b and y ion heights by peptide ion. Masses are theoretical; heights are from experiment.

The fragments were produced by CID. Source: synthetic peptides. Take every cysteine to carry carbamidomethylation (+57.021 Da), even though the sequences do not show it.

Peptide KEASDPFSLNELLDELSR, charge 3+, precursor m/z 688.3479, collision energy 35
208.611 [0.2] "b4++"
258.145 [1.1] "b2+"
262.151 [19.9] "y2+"
266.124 [0.6] "b5++"
310.156 [0.6] "y5++"
329.182 [2.0] "b3+"
366.698 [2.7] "y6++"
375.235 [11.4] "y3+"
388.185 [2.5] "b7++"
416.214 [3.7] "b4+"
423.240 [6.0] "y7++"
488.243 [6.2] "b9++"
504.278 [20.0] "y4+"
531.241 [11.2] "b5+"
544.783 [16.8] "y9++"
545.264 [16.8] "b10++"
601.325 [23.6] "y10++"
609.786 [60.2] "b11++"
619.305 [86.5] "y5+"
628.294 [5.8] "b6+"
644.841 [12.6] "y11++"
666.328 [100.0] "b12++"
718.375 [2.2] "y12++"
722.870 [74.8] "b13++"
732.389 [78.0] "y6+"
766.901 [10.8] "y13++"
775.362 [15.8] "b7+"
780.383 [30.4] "b14++"
824.415 [4.0] "y14++"
844.904 [22.1] "b15++"
845.473 [51.6] "y7+"
862.394 [9.3] "b8+"
901.446 [75.0] "b16++"
903.449 [5.3] "y16++"
944.962 [43.4] "b17++"
967.971 [5.6] "y17++"
974.515 [10.5] "y8+"
975.478 [18.3] "b9+"
1088.558 [10.2] "y9+"
1089.521 [7.7] "b10+"
1201.642 [2.1] "y10+"
1218.564 [5.8] "b11+"
1288.674 [1.1] "y11+"
1331.648 [0.8] "b12+"
1559.759 [0.5] "b14+"
1688.801 [0.2] "b15+"

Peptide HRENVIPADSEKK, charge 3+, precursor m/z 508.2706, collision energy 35
147.113 [0.6] "y1+"
147.587 [0.1] "b2++"
212.109 [0.2] "b3++"
246.145 [0.4] "y4++"
269.130 [2.6] "b4++"
275.208 [4.0] "y2+"
294.167 [0.5] "b2+"
303.658 [0.4] "y5++"
318.664 [43.8] "b5++"
339.177 [0.7] "y6++"
375.206 [98.1] "b6++"
387.703 [37.7] "y7++"
404.250 [0.3] "y3+"
423.210 [3.8] "b3+"
423.733 [3.8] "b7++"
444.245 [4.8] "y8++"
459.251 [3.7] "b8++"
491.282 [7.2] "y4+"
493.779 [1.1] "y9++"
516.765 [1.5] "b9++"
537.253 [1.5] "b4+"
550.801 [0.3] "y10++"
560.281 [0.5] "b10++"
606.309 [3.0] "y5+"
615.322 [2.1] "y11++"
624.802 [17.1] "b11++"
636.321 [31.5] "b5+"
677.346 [3.2] "y6+"
688.849 [3.7] "b12++"
749.405 [27.5] "b6+"
774.399 [100.0] "y7+"
846.458 [0.4] "b7+"
887.483 [1.0] "y8+"
917.495 [0.5] "b8+"
1032.522 [0.3] "b9+"
1119.554 [0.1] "b10+"
1248.597 [0.1] "b11+"

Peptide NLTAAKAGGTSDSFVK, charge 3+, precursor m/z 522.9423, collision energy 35
197.128 [0.1] "y3++"
228.134 [8.9] "b2+"
246.181 [0.1] "y2+"
298.158 [0.1] "y5++"
300.179 [0.1] "b6++"
329.182 [2.6] "b3+"
341.674 [0.2] "y6++"
364.208 [0.3] "b8++"
392.198 [0.2] "y7++"
393.250 [0.2] "y3+"
400.219 [0.3] "b4+"
420.709 [0.1] "y8++"
443.243 [0.3] "b10++"
449.219 [0.3] "y9++"
471.256 [0.3] "b5+"
480.282 [0.8] "y4+"
544.273 [0.1] "b12++"
548.785 [1.0] "y11++"
584.304 [5.4] "y12++"
587.789 [0.2] "b13++"
595.309 [0.5] "y5+"
599.351 [0.2] "b6+"
619.822 [21.9] "y13++"
661.323 [7.6] "b14++"
670.346 [100.0] "y14++"
670.388 [100.0] "b7+"
682.341 [1.0] "y6+"
710.857 [0.5] "b15++"
726.888 [0.6] "y15++"
783.388 [0.3] "y7+"
784.431 [0.2] "b9+"
840.410 [0.2] "y8+"
885.479 [0.1] "b10+"
897.431 [0.1] "y9+"
968.468 [0.2] "y10+"
1096.563 [0.1] "y11+"

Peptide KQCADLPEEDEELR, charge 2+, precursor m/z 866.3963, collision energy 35
257.161 [0.7] "b2+"
288.203 [4.9] "y2+"
407.200 [0.1] "b7++"
417.191 [3.3] "b3+"
417.246 [3.3] "y3+"
460.204 [2.5] "y7++"
488.229 [1.8] "b4+"
508.730 [0.9] "y8++"
536.242 [0.1] "b9++"
546.288 [14.5] "y4+"
565.272 [0.6] "y9++"
593.756 [0.1] "b10++"
603.255 [18.3] "b5+"
622.786 [0.2] "y10++"
658.277 [0.2] "b11++"
658.304 [0.2] "y11++"
661.315 [7.2] "y5+"
716.340 [20.1] "b6+"
722.798 [0.1] "b12++"
738.320 [0.6] "y12++"
779.341 [0.3] "b13++"
790.358 [8.2] "y6+"
802.349 [11.3] "y13++"
813.392 [1.1] "b7+"
919.400 [2.8] "y7+"
942.435 [3.8] "b8+"
1016.453 [100.0] "y8+"
1071.478 [2.8] "b9+"
1129.537 [45.1] "y9+"
1186.505 [11.1] "b10+"
1244.564 [14.0] "y10+"
1315.547 [12.7] "b11+"
1315.601 [12.7] "y11+"
1444.590 [5.8] "b12+"
1475.632 [18.7] "y12+"
1557.674 [1.9] "b13+"
1603.690 [1.9] "y13+"

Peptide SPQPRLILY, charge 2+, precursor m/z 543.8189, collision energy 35
182.081 [32.3] "y1+"
185.092 [3.5] "b2+"
295.165 [48.4] "y2+"
313.151 [4.7] "b3+"
339.221 [2.5] "y5++"
340.198 [1.8] "b6++"
387.747 [2.5] "y6++"
396.740 [22.0] "b7++"
408.249 [2.1] "y3+"
410.203 [3.7] "b4+"
451.777 [14.8] "y7++"
453.282 [100.0] "b8++"
500.303 [26.9] "y8++"
521.333 [10.9] "y4+"
566.305 [3.7] "b5+"
677.434 [2.6] "y5+"
679.389 [7.8] "b6+"
774.487 [82.6] "y6+"
792.473 [86.5] "b7+"
902.546 [15.3] "y7+"
905.557 [67.8] "b8+"
999.599 [0.2] "y8+"

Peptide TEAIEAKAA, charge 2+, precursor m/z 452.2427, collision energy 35
161.092 [7.3] "y2+"
180.616 [0.1] "y4++"
231.098 [58.9] "b2+"
245.137 [0.8] "y5++"
289.187 [8.4] "y3+"
302.135 [30.1] "b3+"
337.198 [7.7] "y7++"
360.224 [21.0] "y4+"
372.200 [8.8] "b7++"
401.719 [3.5] "y8++"
407.719 [82.5] "b8++"
415.219 [29.5] "b4+"
489.267 [52.2] "y5+"
544.261 [11.0] "b5+"
602.351 [32.8] "y6+"
615.298 [6.5] "b6+"
673.388 [100.0] "y7+"
743.393 [16.0] "b7+"
802.430 [0.4] "y8+"
814.430 [8.8] "b8+"

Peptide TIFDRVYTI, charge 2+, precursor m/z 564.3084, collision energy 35
215.139 [24.6] "b2+"
233.150 [30.3] "y2+"
317.171 [1.1] "b5++"
362.207 [2.2] "b3+"
366.706 [0.1] "b6++"
383.708 [0.4] "y6++"
396.213 [13.5] "y3+"
448.237 [4.8] "b7++"
457.243 [9.4] "y7++"
477.234 [4.1] "b4+"
495.281 [2.2] "y4+"
498.761 [34.7] "b8++"
513.785 [1.0] "y8++"
633.336 [4.9] "b5+"
651.382 [1.7] "y5+"
732.404 [23.7] "b6+"
766.409 [7.3] "y6+"
895.467 [62.0] "b7+"
913.478 [100.0] "y7+"
996.515 [24.8] "b8+"
1026.562 [0.2] "y8+"

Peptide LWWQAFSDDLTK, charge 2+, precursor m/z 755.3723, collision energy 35
248.160 [2.9] "y2+"
300.171 [33.9] "b2+"
361.245 [2.9] "y3+"
413.203 [0.5] "y7++"
476.271 [7.0] "y4+"
486.250 [13.7] "b3+"
591.298 [14.3] "y5+"
605.791 [43.9] "y10++"
614.309 [11.7] "b4+"
678.330 [45.6] "y6+"
685.346 [31.2] "b5+"
698.830 [20.9] "y11++"
825.399 [73.7] "y7+"
832.414 [20.1] "b6+"
896.436 [67.2] "y8+"
919.446 [5.5] "b7+"
1024.495 [42.2] "y9+"
1034.473 [5.0] "b8+"
1149.500 [3.3] "b9+"
1210.574 [100.0] "y10+"
1262.584 [7.2] "b10+"
1363.632 [10.2] "b11+"
1396.653 [1.0] "y11+"

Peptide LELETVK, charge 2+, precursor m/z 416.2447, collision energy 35
147.113 [1.1] "y1+"
243.134 [47.6] "b2+"
246.181 [0.5] "y2+"
295.181 [0.4] "y5++"
347.229 [2.8] "y3+"
356.218 [2.8] "b3+"
359.703 [0.2] "y6++"
476.271 [8.9] "y4+"
485.261 [0.9] "b4+"
586.308 [0.2] "b5+"
589.356 [100.0] "y5+"
685.377 [0.9] "b6+"
718.398 [15.7] "y6+"

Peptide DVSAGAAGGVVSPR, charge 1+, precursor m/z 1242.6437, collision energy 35
359.204 [0.4] "y3+"
430.193 [0.1] "b5+"
458.272 [0.5] "y4+"
501.230 [0.4] "b6+"
557.341 [0.5] "y5+"
572.267 [0.8] "b7+"
614.362 [1.1] "y6+"
629.289 [0.5] "b8+"
671.383 [1.5] "y7+"
686.310 [1.8] "b9+"
742.421 [1.3] "y8+"
785.379 [2.1] "b10+"
813.458 [1.6] "y9+"
870.479 [3.0] "y10+"
884.447 [0.9] "b11+"
941.516 [3.3] "y11+"
971.479 [0.6] "b12+"
1028.548 [3.9] "y12+"
1068.532 [0.1] "b13+"
1127.617 [100.0] "y13+"

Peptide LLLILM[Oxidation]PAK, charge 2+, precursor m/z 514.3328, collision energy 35
147.113 [0.5] "y1+"
218.150 [0.2] "y2+"
227.175 [32.9] "b2+"
288.165 [0.1] "y5++"
315.203 [8.5] "y3+"
340.259 [16.5] "b3+"
401.249 [12.6] "y7++"
453.344 [12.9] "b4+"
457.791 [2.4] "y8++"
462.238 [11.9] "y4+"
566.428 [7.8] "b5+"
575.322 [30.5] "y5+"
688.406 [34.4] "y6+"
713.463 [8.2] "b6+"
801.490 [100.0] "y7+"
810.516 [0.1] "b7+"
881.553 [5.1] "b8+"
914.574 [2.5] "y8+"

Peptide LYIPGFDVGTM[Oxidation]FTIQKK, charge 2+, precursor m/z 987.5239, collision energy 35
277.155 [0.3] "b2+"
390.239 [0.6] "b3+"
403.266 [1.1] "y3+"
487.292 [0.1] "b4+"
516.350 [2.1] "y4+"
535.289 [0.1] "y9++"
544.313 [0.5] "b5+"
584.823 [0.4] "y10++"
617.398 [1.0] "y5+"
642.337 [0.5] "y11++"
691.381 [3.6] "b6+"
715.871 [0.9] "y12++"
744.382 [1.0] "y13++"
764.466 [2.3] "y6+"
792.908 [100.0] "y14++"
806.408 [1.6] "b7+"
849.450 [16.5] "y15++"
905.477 [2.7] "b8+"
911.502 [1.1] "y7+"
914.471 [1.0] "b16++"
930.982 [1.5] "y16++"
962.498 [0.6] "b9+"
1012.550 [1.3] "y8+"
1063.546 [0.3] "b10+"
1069.571 [7.1] "y9+"
1168.639 [7.9] "y10+"
1210.581 [0.5] "b11+"
1283.666 [6.4] "y11+"
1357.650 [0.6] "b12+"
1430.735 [0.9] "y12+"
1458.697 [0.9] "b13+"
1487.756 [1.6] "y13+"
1571.781 [0.9] "b14+"
1584.809 [14.9] "y14+"
1697.893 [1.1] "y15+"
1699.840 [0.6] "b15+"
1827.935 [0.7] "b16+"
1860.956 [0.1] "y16+"